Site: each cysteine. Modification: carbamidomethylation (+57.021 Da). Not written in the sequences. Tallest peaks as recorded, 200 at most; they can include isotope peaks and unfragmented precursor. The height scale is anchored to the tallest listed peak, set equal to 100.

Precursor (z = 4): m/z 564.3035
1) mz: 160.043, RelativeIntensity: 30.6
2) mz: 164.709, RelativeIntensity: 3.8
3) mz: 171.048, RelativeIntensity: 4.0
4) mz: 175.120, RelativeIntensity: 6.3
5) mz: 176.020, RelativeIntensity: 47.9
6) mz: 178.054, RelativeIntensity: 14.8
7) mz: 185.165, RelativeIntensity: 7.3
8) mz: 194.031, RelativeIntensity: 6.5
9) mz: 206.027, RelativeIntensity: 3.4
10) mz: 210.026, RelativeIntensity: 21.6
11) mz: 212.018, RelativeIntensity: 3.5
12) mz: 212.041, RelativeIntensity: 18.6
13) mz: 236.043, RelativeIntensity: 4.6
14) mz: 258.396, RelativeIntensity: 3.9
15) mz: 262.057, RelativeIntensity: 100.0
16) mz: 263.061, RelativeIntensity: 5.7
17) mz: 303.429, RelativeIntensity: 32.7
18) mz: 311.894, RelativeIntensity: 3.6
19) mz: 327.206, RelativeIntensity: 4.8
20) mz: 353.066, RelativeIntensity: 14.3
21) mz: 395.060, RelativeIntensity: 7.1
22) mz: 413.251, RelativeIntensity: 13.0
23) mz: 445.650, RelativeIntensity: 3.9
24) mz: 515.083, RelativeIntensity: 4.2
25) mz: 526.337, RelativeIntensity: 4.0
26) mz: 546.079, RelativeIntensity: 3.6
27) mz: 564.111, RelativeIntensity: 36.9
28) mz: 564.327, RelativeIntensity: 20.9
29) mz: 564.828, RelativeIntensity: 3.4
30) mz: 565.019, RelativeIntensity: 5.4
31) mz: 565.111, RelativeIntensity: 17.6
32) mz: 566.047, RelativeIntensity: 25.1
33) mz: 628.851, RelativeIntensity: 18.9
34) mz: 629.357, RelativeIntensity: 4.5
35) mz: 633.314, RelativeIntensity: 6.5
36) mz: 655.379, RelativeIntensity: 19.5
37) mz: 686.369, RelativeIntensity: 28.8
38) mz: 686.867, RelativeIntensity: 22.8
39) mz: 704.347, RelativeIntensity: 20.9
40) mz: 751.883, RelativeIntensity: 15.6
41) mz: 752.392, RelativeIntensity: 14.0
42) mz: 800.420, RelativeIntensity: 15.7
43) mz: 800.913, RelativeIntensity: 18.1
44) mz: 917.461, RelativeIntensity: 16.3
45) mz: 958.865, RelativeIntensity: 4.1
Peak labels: y1 +R at 175.120 | y10^2 at 628.851 | y11^2 +D at 686.369 | y12^2 +M at 751.883 | y13^2 +P at 800.420 | b4 at 413.251 | b5 +I at 526.337 | b6 +E at 655.379 | y10^2 M+1 at 629.357 | y11^2 M+1 at 686.867
Match: KGQVIEPMDESELLKPERR
Match probability: 90%
Could also be: none
Elemental formula: C96H164N28O32S; Monoisotopic mass: 2253.1787 Da; Error: +2.7 ppm; Share of listed intensity explained: 22%; Backbone bonds with an ion: 7 of 18; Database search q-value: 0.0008; Residues whose order the peaks leave open: K1-V4, E10-R18

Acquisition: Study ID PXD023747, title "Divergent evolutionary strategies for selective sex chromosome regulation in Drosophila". Derived from Drosophila virilis. FLAG pull-down; on-bead trypsin digestion, reduction, alkylation, desalting; Ultimate 3000 nanoLC, 15 cm ReproSil C18-AQ column, 50-min acetonitrile gradient; Q Exactive HF, data-dependent top-10 acquisition, label-free. The sample: treatment: FLAG pull-down of MSL2vir-FLAG; extract: anti-FLAG affinity purification, on-bead tryptic digest. The proteins underwent trypsin digestion. How were the spectra acquired? On Q Exactive HF, using HCD.